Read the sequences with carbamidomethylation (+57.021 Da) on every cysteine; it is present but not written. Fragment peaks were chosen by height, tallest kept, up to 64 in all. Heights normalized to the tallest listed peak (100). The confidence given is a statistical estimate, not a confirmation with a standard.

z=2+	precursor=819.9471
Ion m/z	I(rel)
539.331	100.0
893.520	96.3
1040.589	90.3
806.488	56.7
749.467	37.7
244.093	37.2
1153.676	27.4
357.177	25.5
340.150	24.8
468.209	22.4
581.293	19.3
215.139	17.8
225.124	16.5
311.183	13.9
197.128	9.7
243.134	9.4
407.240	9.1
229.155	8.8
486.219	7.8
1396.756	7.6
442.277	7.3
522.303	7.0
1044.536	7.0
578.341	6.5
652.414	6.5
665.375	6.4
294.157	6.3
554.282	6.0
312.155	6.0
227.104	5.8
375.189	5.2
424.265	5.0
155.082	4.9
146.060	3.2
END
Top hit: ELDQLFSGPLPGRLP
Confidence in the match: 99%
Modifications: none
Elemental formula: C75H119N19O22
Theoretical neutral mass: 1637.8777 Da
Share of listed intensity explained: 90%
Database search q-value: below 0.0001
Protein: Tyrosine-protein kinase Mer (Mertk, Q60805)
Protein positions: 29-43
Neutral mass: 1637.880 Da
Stretches of unproven order: E1-L2, D3-Q4, G12-R13, L14-P15
Matched peaks:
internal GP: 155.082
a2: 215.139
b2-18: 225.124
y2: 229.155
b2: 243.134
internal DQ: 244.093
internal PGR: 311.183
b3-18: 340.150
internal LDQ: 357.177
y4-18: 424.265
y4: 442.277
b4-18: 468.209
b4: 486.219
y5-17: 522.303
y5: 539.331
b5-18: 581.293
y6: 652.414
y7: 749.467
y8: 806.488
y9: 893.520
y10: 1040.589
y11: 1153.676
y13: 1396.756

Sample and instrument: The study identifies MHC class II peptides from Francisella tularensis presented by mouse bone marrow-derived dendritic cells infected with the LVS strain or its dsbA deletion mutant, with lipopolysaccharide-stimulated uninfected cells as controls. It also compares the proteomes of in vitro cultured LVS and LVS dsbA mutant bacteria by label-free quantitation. The workflow contained no protease digestion step. The data come from Q Exactive.